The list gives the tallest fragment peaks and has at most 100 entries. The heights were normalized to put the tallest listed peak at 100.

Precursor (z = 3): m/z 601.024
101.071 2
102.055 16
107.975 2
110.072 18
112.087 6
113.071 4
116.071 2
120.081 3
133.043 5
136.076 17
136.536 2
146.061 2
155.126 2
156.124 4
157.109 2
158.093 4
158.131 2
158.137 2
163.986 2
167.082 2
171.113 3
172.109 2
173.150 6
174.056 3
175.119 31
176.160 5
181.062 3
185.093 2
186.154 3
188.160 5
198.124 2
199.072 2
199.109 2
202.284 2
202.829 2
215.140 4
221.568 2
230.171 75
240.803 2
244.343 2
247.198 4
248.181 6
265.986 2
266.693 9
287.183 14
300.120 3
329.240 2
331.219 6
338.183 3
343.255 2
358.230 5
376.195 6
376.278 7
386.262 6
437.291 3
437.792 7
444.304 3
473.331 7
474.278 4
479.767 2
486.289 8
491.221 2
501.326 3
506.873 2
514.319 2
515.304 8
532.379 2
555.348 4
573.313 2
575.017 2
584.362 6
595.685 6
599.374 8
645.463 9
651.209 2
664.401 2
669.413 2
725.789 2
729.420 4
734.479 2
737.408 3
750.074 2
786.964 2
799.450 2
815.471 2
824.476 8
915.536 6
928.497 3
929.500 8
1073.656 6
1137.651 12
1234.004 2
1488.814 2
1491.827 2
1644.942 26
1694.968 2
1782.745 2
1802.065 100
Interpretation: [TMT6plex]-QQLEAEVELK[TMT6plex]R, 0.90
Molecular formula: C73[13C]8H139N19[15N]2O24 | Matched intensity: 31% | Source protein: Calmodulin-regulated spectrin-associated protein 1 (CAMSAP1, Q5T5Y3) | Species: Homo sapiens | Observed mass: 1800.050 Da | Order taken from the database: V7-E8
Fragment matches: 175.119 (y(1)), 532.379 (y(2)), 266.693 (y(2)(2+)), 645.463 (y(3)), 437.291 (y(5)(2+)), 1073.656 (y(7)), 358.230 (b(1)), 486.289 (b(2)), 599.374 (b(3)), 799.450 (b(5)), 928.497 (b(6)), 157.109 (y(1)-H2O), 158.093 (y(1)-NH3), 101.071 (imm(Q)), 102.055 (imm(E)), 112.087 (imm(R-NH3)), 230.171 (tag ion)

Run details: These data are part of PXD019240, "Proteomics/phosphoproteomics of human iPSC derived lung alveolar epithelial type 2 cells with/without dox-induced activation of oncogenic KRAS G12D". Taxon: Homo sapiens. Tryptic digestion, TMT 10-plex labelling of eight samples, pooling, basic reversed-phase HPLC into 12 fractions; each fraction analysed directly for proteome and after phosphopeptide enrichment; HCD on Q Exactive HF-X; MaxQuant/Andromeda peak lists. Sample details: strain: iPSC line with NKX2-1 GFP and SFTPC tdTomato reporters; material: iPSC-derived alveolar epithelial type 2 cells; genotype: doxycycline-inducible KRAS G12D in AAVS1; extract: whole proteome; tmt mix: doxycycline vs vehicle. The protease here was trypsin. What were the spectra measured on? Q Exactive HF-X. Note that fragments of known charge are reported as if singly charged.